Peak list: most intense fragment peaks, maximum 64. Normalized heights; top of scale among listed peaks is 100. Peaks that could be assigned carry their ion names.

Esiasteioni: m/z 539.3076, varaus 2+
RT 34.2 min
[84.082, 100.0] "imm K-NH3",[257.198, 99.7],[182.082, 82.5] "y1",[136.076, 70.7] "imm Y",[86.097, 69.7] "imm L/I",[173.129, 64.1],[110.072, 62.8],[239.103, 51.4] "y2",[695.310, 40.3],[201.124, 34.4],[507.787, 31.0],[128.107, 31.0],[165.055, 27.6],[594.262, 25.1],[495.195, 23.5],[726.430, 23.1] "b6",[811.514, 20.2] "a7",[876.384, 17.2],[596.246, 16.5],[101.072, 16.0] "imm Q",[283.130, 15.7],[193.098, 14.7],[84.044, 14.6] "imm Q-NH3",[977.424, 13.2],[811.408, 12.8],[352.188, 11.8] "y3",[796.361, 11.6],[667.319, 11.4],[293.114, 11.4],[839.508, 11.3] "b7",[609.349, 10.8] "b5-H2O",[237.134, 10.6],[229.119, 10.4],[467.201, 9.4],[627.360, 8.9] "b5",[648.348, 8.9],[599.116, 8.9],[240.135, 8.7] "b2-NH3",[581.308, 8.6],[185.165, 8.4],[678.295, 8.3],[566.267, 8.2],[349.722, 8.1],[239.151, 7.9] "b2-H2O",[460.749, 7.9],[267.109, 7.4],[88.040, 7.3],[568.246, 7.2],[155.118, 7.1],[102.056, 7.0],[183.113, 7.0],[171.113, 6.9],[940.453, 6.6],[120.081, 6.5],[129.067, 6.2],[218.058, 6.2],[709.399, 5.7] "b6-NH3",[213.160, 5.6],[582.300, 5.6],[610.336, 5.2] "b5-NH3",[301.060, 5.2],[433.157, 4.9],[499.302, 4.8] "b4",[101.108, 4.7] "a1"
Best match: KQNKQVLGY - secure, 99%
Modifications: none; Elemental formula: C48H80N14O14; Monoisotopic mass: 1076.5978 Da; Protein: DnaJ homolog subfamily C member 4 (DNAJC4, Q9NNZ3); Precursor neutral mass: 1076.601 Da; Residues the ladder does not order: K1-K4

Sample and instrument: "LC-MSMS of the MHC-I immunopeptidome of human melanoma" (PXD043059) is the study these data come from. The sample under study is from Homo sapiens. Sample conditions: extract: MHC class I immunoprecipitated peptides. Which protease was used? None; the peptides were measured undigested. Spectrometer: orbitrap.